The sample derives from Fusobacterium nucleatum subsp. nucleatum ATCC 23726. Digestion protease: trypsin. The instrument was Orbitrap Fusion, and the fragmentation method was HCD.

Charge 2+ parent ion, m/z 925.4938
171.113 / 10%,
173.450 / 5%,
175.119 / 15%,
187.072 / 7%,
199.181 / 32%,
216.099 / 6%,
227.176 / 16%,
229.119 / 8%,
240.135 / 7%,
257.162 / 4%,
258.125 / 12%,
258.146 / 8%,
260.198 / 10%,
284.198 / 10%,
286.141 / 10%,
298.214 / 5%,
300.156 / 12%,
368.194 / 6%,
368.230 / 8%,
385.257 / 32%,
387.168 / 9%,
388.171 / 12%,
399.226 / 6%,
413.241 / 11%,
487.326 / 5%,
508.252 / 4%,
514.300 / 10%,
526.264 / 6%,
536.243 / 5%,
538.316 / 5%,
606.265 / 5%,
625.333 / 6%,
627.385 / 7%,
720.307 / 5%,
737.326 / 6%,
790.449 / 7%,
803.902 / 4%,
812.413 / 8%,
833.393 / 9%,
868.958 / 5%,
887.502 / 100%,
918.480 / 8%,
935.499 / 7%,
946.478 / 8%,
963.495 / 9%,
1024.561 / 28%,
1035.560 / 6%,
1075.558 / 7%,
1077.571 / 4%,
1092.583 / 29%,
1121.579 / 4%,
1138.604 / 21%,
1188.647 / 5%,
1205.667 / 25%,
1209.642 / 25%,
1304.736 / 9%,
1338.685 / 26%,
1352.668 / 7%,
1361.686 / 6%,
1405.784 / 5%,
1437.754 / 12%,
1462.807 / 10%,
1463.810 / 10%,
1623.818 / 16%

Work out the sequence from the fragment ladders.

Precursor neutral mass is 1848.973 Da (m/z 925.4938, charge state 2+).

y series (read from the C-terminus; start 19.018, water plus a proton):
y1 175.119: +156.101 = R
y3 385.257: +210.138 = a gap consistent with L/I + P
y4 514.300: +129.043 = E
y5 627.385: +113.085 = L/I
y6 790.449: +163.064 = Y
y7 887.502: +97.053 = P
y8 1024.561: +137.059 = H
y9 1138.604: +114.043 = N
y10 1209.642: +71.038 = A
y11 1338.685: +129.043 = E
y12 1437.754: +99.069 = V
y 1623.818: +186.064 = a gap consistent with W, or A + D, or E + G
The whole peptide (MH+) lies 226.16 above the last y ion, matching maybe L/I + L/I

The b series is read from the N-terminus and starts from a proton (1.007):
b2 227.176: +226.169 = maybe L/I + L/I
b3 284.198: +57.022 = G
b4 413.241: +129.043 = E
b 963.495: +550.254 = unidentified residues

The steps fix [226.169 Da]GEVEANHPYLE[210.138 Da]R, where a mass stands for residues that they leave open. I and L are not distinguished.

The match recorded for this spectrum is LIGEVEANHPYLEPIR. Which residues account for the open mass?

226.169 = LI (calculated 226.168)
210.138 = PI (calculated 210.137)
The peptide's calculated mass is 1848.973 Da.

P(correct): 0.99
Annotation: 175.12 (y1), 385.26 (y3), 514.30 (y4), 627.39 (y5), 790.45 (y6), 887.50 (y7), 1024.56 (y8), 1138.60 (y9), 1209.64 (y10), 1338.69 (y11), 1437.75 (y12), 1623.82 (y14), 812.41 (y14 2+), 868.96 (y15 2+), 227.18 (b2), 284.20 (b3), 413.24 (b4), 963.50 (b9), 368.23 (y3-NH3), 1121.58 (y9-NH3), 803.90 (y14-NH3 2+), 199.18 (a2), 935.50 (a9), 187.07 (internal GE), 229.12 (internal EV), 286.14 (internal GEV), 300.16 (internal IGE), 399.23 (internal IGEV)
Another precursor seems to contribute: LGSQGTVLGGGRYDNLLK (2+, m/z 924.50): 171.11 (b2), 258.15 (b3), 260.20 (y2), 487.33 (y4), 1035.56 (y9), 1092.58 (y10), 1205.67 (y11), 1304.74 (y12), 1361.69 (b14), 1405.78 (y13), 1462.81 (y14)